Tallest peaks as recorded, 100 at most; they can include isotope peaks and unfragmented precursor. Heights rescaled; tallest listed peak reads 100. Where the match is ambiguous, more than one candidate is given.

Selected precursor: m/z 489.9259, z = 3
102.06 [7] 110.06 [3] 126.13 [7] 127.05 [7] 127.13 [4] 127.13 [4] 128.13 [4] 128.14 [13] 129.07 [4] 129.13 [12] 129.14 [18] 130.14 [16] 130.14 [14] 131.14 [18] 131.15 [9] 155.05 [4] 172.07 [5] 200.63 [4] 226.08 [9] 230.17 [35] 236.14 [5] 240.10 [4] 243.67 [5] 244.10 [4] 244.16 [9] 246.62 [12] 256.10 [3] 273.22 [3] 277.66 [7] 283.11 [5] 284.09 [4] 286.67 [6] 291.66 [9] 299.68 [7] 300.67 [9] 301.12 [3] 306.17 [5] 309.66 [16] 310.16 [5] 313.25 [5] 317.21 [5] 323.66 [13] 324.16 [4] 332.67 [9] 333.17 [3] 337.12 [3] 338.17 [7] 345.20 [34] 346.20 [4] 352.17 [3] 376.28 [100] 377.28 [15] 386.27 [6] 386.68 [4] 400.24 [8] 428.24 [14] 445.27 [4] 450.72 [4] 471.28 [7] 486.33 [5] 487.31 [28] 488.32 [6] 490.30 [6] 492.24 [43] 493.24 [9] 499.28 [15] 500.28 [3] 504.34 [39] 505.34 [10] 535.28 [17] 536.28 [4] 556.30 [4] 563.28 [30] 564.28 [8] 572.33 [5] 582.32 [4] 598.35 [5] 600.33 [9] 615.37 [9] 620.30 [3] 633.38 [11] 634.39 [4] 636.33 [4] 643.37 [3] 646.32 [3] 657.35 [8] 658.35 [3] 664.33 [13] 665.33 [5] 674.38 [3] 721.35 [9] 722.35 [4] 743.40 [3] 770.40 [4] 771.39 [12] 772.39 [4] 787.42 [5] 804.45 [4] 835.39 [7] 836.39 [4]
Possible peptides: {"[TMT6plex]-DM[Oxidation]ATGNEQK[TMT6plex]": "secure, 99%"}
Mods: a TMT 6/10/11-plex tag on the N-terminus, oxidation on M2 and a TMT 6/10/11-plex tag on K9; Calculated monoisotopic mass: 1466.7441 Da; Matched intensity: 74%; Bond coverage: 8 of 8; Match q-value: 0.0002; Protein: Chaperone protein DnaK (dnaK, B8FUN4); Species: Desulfitobacterium hafniense; Neutral mass: 1466.756 Da; Residues whose order the peaks leave open: none
Assigned peaks: 102.06 = Imm-E | 126.13 = tag reporter | 127.13 = tag reporter | 127.13 = tag reporter | 128.13 = tag reporter | 128.14 = tag reporter | 129.13 = tag reporter | 129.14 = tag reporter | 130.14 = tag reporter | 130.14 = tag reporter | 131.14 = tag reporter | 131.15 = tag reporter | 172.07 = GN internal | 226.08 = NE-H2O internal | 230.17 = cleaved tag | 244.10 = NE internal | 244.16 = y2-NH3 2+ | 283.11 = GNE-H2O internal | 301.12 = GNE internal | 317.21 = a1 | 345.20 = b1 | 346.20 = b1 iso1 | 376.28 = y1 | 377.28 = y1 iso1 | 428.24 = b2-CH4SO | 486.33 = y2-H2O | 487.31 = y2-NH3 | 488.32 = y2-NH3 iso1 | 492.24 = b2 | 493.24 = b2 iso1 | 499.28 = b3-CH4SO | 500.28 = b3-CH4SO iso1 | 504.34 = y2 | 505.34 = y2 iso1 | 535.28 = a3 | 536.28 = a3 iso1 | 563.28 = b3 | 564.28 = b3 iso1 | 600.33 = b4-CH4SO | 615.37 = y3-H2O | 633.38 = y3 | 634.39 = y3 iso1 | 636.33 = a4 | 646.32 = b4-H2O | 657.35 = b5-CH4SO | 658.35 = b5-CH4SO iso1 | 664.33 = b4 | 665.33 = b4 iso1 | 721.35 = b5 | 722.35 = b5 iso1 | 771.39 = b6-CH4SO | 772.39 = b6-CH4SO iso1 | 787.42 = y5-NH3 | 804.45 = y5 | 835.39 = b6 | 836.39 = b6 iso1

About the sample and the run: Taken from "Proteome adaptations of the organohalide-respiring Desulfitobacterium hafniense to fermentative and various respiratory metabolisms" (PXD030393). The sample derives from Desulfitobacterium hafniense DCB-2. Sample conditions: strain: DCB-2; material: cells; extract: OFF-Gel peptide fraction; fraction: 01. Protease used: trypsin. Acquisition details: instrument Orbitrap Fusion Lumos, fragmentation HCD.